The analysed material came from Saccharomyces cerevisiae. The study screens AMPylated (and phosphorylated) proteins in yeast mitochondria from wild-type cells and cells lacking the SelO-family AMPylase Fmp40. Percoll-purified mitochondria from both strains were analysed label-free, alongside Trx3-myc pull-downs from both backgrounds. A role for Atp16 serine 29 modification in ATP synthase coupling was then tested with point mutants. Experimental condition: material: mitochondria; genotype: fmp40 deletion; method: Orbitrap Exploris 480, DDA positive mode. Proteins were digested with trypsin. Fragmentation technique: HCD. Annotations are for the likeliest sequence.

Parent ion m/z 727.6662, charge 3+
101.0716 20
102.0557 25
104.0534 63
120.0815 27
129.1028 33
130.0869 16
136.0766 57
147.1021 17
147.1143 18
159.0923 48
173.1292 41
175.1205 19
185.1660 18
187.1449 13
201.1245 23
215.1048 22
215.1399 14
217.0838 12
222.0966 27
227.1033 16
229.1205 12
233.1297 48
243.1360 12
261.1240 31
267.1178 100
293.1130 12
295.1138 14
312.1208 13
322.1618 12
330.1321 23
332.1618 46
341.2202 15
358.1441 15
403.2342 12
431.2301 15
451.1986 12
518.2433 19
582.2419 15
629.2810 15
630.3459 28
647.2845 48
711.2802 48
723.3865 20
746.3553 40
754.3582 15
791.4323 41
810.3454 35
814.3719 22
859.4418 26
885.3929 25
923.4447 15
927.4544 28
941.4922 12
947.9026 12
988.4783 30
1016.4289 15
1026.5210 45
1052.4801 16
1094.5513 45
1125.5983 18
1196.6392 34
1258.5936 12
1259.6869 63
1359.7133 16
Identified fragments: 175.1205 y1; 322.1618 y2; 451.1986 y3; 582.2419 y4; 711.2802 y5; 810.3454 y6; 923.4447 y7; 1052.4801 y8; 215.1048 b2; 885.3929 b8; 1016.4289 b9; 518.2433 y4-CH4SO; 647.2845 y5-CH4SO; 746.3553 y6-CH4SO; 859.4418 y7-CH4SO; 988.4783 y8-CH4SO; 102.0557 immonium E; 104.0534 immonium M
Match: VDTIDDPEMLELVEMEM(ox)R, 0.98
Modified residues: oxidation on M17
Molecular formula: C90H149N21O35S3
Mass error: +3.7 ppm
Share of listed intensity explained: 29%
Bond coverage: 11 of 17
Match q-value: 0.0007
From protein: Elongation factor Tu, mitochondrial (TUF1, P02992)
Location: 174-191
Organism: Saccharomyces cerevisiae
Order taken from the database: V1-D2, T3-E8